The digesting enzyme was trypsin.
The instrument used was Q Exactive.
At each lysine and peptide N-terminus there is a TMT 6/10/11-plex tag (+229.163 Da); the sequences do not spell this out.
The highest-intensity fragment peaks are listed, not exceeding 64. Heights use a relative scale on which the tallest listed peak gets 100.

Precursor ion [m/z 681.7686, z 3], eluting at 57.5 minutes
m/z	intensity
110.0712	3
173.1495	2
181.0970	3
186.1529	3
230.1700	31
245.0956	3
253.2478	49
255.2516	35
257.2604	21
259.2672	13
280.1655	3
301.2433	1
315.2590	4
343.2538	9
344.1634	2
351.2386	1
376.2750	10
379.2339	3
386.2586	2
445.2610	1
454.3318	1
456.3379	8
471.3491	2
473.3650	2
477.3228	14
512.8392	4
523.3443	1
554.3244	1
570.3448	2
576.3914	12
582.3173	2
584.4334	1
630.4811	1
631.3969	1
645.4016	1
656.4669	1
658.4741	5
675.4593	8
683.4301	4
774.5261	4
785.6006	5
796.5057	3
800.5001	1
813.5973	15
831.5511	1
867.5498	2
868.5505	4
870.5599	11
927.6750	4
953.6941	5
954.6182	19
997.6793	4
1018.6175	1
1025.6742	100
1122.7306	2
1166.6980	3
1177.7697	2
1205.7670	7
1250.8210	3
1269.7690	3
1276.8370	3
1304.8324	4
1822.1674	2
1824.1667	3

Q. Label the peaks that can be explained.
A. y1 376.28, y2 477.32, y3 576.39, y4 675.46, y5 774.53, y7 1018.62, b1 343.25, b2 456.34, b3 813.60, b5 1025.67, b6 1122.73, b7 1269.77, y7-64 954.62, y9-64 1166.70, b7-64 1205.77, b8-64 1304.83, a1 315.26, a3 785.60, a5 997.68, internal PM(+15.99) 245.10, internal PM(+15.99)V 344.16, internal LK 471.35, internal KPD 570.34, internal LKPD 683.43, intact tag 230.17

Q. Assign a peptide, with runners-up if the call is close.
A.
1) LLKPDPM(+15.99)VVVTK | almost certain, 99%

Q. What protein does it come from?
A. Alpha-dioxygenase PIOX (alphaDOX1, Q5GQ66, Pisum sativum), residues 130 to 141 (not unique: other genes encoding it, 4).

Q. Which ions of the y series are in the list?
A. y1, y2, y3, y4, y5 and y7.

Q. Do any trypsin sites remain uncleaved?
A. None were missed.